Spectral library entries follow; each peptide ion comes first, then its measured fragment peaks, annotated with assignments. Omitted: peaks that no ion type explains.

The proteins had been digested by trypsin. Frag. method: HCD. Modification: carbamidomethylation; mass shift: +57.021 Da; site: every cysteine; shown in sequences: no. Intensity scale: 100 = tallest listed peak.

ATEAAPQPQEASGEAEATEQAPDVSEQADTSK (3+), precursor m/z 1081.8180
155.082:8.3 (b2-H2O)
173.092:7.5 (b2)
201.087:5.7 (internal-EA)
213.087:13.9 (internal-PD)
226.119:24.3 (internal-PQ)
231.098:5.1 (internal-TE)
234.145:4.6 (y2)
240.097:4.8 (internal-QE-H2O)
258.109:7.0 (internal-QE)
284.124:11.5 (b3-H2O)
302.135:11.0 (b3)
312.156:6.5 (internal-PDV)
329.146:6.6 (internal-QEA)
335.193:9.2 (y3)
355.161:16.9 (b4-H2O)
359.157:5.9 (internal-TEQ)
373.172:17.1 (b4)
399.188:7.0 (internal-PDVS)
426.199:25.6 (b5-H2O)
444.208:32.4 (b5)
450.219:8.0 (y4)
521.255:8.7 (y5)
580.272:6.6 (internal-PQPQE)
588.773:12.7 (y11^2+)
624.293:4.9 (y12^2+)
651.312:7.0 (b7-H2O)
669.321:23.0 (b7)
865.389:23.9 (y8)
964.460:9.8 (y9)
1076.146:6.9 (parent-NH3^3+)
1094.510:5.9 (b11)
1176.537:100.0 (y11)
1247.577:24.5 (y12)
1288.066:6.0 (y25^2+)
1288.572:17.3 (y25^2+ isotope)
1358.603:5.6 (y13-NH3)
1367.610:6.3 (b14)
1375.635:9.6 (y13)
1504.669:5.5 (y14)
1638.720:5.2 (b17)
Match confidence: 99%

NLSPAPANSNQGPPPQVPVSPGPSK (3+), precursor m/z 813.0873
155.081:11.4 (internal-GP)
169.097:11.9 (internal-PA)
185.092:9.8 (internal-SP)
200.139:40.0 (a2)
211.108:24.8 (b2-NH3)
226.119:17.5 (internal-PQ)
228.134:93.3 (b2)
256.129:20.7 (internal-SPA)
283.140:12.2 (internal-PAN)
284.161:6.9 (internal-PVS)
297.157:6.0 (b3-H2O)
315.166:39.5 (b3)
323.172:11.3 (internal-PPQ)
331.197:13.3 (y3)
339.166:6.2 (internal-SPGP)
370.173:5.7 (internal-PANS)
384.716:20.2 (y8^2+)
388.219:17.0 (y4)
420.224:7.2 (internal-PPPQ)
422.240:8.8 (internal-PPQV)
467.260:8.9 (y5-H2O)
483.256:28.5 (b5)
485.271:73.5 (y5)
519.290:7.8 (internal-PPPQV)
572.303:31.5 (y6)
595.332:29.1 (y12^2+)
612.271:8.0 (internal-PANSNQ)
643.858:66.4 (y13^2+)
672.370:22.9 (y14^2+)
765.390:7.1 (b8)
768.424:100.0 (y8)
807.415:9.7 (parent-NH3^3+)
867.493:12.7 (y9)
969.492:8.5 (y20-NH3^2+)
978.002:50.8 (y20^2+)
1062.045:35.4 (y22^2+)
1092.603:26.4 (y11)
1094.521:7.1 (b11)
1105.563:9.8 (y23^2+)
1134.523:8.6 (b12-NH3)
1151.543:25.7 (b12)
1189.658:39.6 (y12)
1286.709:16.8 (y13)
1343.736:9.3 (y14)
Match confidence: 99%

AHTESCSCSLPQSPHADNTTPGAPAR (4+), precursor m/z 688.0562
198.123:5.5 (internal-PQ-CO)
209.103:17.0 (b2)
226.119:14.4 (internal-PQ)
235.119:8.7 (internal-PH)
284.663:38.7 (y6^2+)
310.152:4.9 (b3)
313.149:5.5 (internal-PQS)
326.181:7.6 (y3-NH3)
343.209:6.0 (y3)
414.248:5.0 (y4)
471.265:8.6 (y5)
508.216:7.3 (b5-H2O)
510.675:8.1 (b9^2+)
539.595:12.4 (y16^3+)
558.215:14.1 (b10-H2O^2+)
567.221:5.9 (b10^2+)
568.319:75.4 (y6)
652.822:6.2 (y13^2+)
686.251:5.2 (b6)
773.286:6.3 (b7)
799.886:9.6 (y16-H2O^2+)
808.891:100.0 (y16^2+)
866.444:5.4 (y9-H2O)
884.460:8.3 (y9)
908.948:12.4 (y18^2+)
933.331:5.2 (b8)
999.479:5.8 (y10)
1002.340:18.5 (b9-H2O)
1020.354:13.7 (b9)
1091.453:8.6 (b20^2+)
1133.437:14.1 (b10)
1304.630:5.6 (y13)
Match confidence: 99%

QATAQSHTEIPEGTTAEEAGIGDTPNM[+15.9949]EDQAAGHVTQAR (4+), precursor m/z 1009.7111
175.118:10.1 (y1)
199.107:6.2 (internal-TP)
227.103:11.7 (internal-PE)
246.155:6.7 (y2)
284.124:16.3 (b3-NH3)
374.213:6.3 (y3)
385.171:6.0 (internal-PEGT)
475.261:20.8 (y4)
574.329:12.8 (y5)
711.390:6.7 (y6)
768.417:15.4 (y7)
788.876:13.1 (y15-CH4SO^2+)
803.877:7.2 (b16-NH3^2+)
812.375:8.0 (b16^2+)
820.874:35.9 (y15^2+)
839.452:18.2 (y8)
871.398:22.5 (y16^2+)
876.904:8.8 (b17^2+)
910.490:11.2 (y9)
928.910:23.8 (y17^2+)
936.416:7.5 (b9-H2O)
937.398:17.6 (b9-NH3)
941.429:13.7 (b18^2+)
948.417:7.6 (y18-H2O^2+)
954.426:12.3 (b9)
957.423:100.0 (y18^2+)
976.942:28.9 (b19^2+)
990.447:10.4 (y29^3+)
990.780:22.9 (y29^3+ isotope)
1005.211:21.6 (parent-H2O^4+)
1005.456:56.2 (b20^2+)
1013.966:15.6 (y19^2+)
1021.514:8.8 (y10-NH3)
1038.546:11.9 (y10)
1042.475:53.2 (y20^2+)
1049.501:9.3 (b10-H2O)
1050.487:35.2 (b10-NH3)
1053.488:7.3 (b21-NH3^2+)
1061.997:38.3 (b21^2+)
1067.511:48.5 (b10)
1077.994:23.9 (y21^2+)
1090.510:14.9 (b22^2+)
1142.514:8.0 (y22^2+)
1153.573:9.9 (y11)
1198.537:7.0 (b24^2+)
1207.044:10.7 (y23^2+)
1576.746:6.9 (y15-CH4SO)
Match confidence: 99%